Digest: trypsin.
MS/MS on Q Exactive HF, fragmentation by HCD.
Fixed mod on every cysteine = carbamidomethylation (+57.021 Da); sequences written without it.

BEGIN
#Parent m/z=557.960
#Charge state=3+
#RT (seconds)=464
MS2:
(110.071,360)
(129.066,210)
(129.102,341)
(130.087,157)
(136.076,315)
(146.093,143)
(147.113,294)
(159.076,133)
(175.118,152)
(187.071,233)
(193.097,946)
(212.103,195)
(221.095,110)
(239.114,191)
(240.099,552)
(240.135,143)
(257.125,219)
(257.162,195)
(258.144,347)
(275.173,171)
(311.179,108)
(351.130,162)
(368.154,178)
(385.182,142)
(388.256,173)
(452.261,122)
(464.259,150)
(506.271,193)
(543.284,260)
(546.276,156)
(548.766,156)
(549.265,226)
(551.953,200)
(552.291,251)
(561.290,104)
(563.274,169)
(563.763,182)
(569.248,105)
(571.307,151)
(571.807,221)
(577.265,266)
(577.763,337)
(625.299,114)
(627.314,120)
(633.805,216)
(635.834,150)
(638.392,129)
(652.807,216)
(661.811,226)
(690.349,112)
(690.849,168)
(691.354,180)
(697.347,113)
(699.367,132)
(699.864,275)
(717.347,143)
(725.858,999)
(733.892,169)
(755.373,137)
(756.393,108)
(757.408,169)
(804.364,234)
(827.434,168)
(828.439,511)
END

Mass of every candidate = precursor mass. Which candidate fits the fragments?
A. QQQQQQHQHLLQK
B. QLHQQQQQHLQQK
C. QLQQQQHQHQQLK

Result: A, QQQQQQHQHLLQK. Matching b and y ions: 7 for A, 3 for B and 2 for C.

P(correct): 0.99
Fragment ions: 110.071 (imm. H); 129.102 (y1-H2O); 130.087 (y1-NH3); 147.113 (y1); 239.114 (b2-H2O); 240.099 (b2-NH3); 257.125 (b2); 257.162 (y2-H2O); 258.144 (y2-NH3); 275.173 (y2); 368.154 (b3-NH3); 385.182 (b3); 388.256 (y3); 452.261 (y7^2+); 551.953 (precursor-H2O^3+); 552.291 (precursor-NH3^3+); 571.807 (y9-NH3^2+); 577.265 (b9-H2O^2+); 577.763 (b9-NH3^2+); 633.805 (b10-H2O^2+); 635.834 (y10-NH3^2+); 638.392 (y5); 690.349 (b11-H2O^2+); 690.849 (b11-NH3^2+); 691.354 (b11-NH3^2+ 13C); 699.864 (y11-NH3^2+)